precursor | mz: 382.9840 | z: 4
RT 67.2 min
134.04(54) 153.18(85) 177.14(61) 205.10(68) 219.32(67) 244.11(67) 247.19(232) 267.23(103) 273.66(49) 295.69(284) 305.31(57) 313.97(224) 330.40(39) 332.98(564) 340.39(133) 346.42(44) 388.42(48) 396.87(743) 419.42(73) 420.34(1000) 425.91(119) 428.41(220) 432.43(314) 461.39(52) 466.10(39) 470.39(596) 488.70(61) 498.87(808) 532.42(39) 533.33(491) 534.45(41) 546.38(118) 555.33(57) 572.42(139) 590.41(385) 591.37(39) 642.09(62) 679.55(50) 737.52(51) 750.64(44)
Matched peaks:
420.34 b1
498.87 y6 2+
396.87 y4 2+
470.39 y5 2+
533.33 b2
590.41 b3
295.69 b3 2+
247.19 y2
572.42 b3-H2O
340.39 y3 2+
425.91 b5 2+
546.38 y7-H2O 2+
267.23 b2 2+
642.09 b6 2+
555.33 y7 2+
134.04 y1
737.52 b4
679.55 y3
534.45 b2 M+1
591.37 b3 M+1
Candidate sequences:
1) [+304.2054]-DIGFIK[+304.2054]LD, almost certain, 99%
Modifications: an iTRAQ 8-plex tag on the N-terminus and an iTRAQ 8-plex tag on K6
Error: -3.5 ppm
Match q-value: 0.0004
Measured neutral mass: 1527.907 Da
Order taken from the database: none

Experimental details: The sample material stems from Rattus rattus. Recorded for this sample: material: INS-1E insulinoma cells; strain: INS-1E. Digest: trypsin. Acquisition details: instrument LTQ Orbitrap Velos, fragmentation CID. The fragment scans are low resolution (about ±0.5 m/z).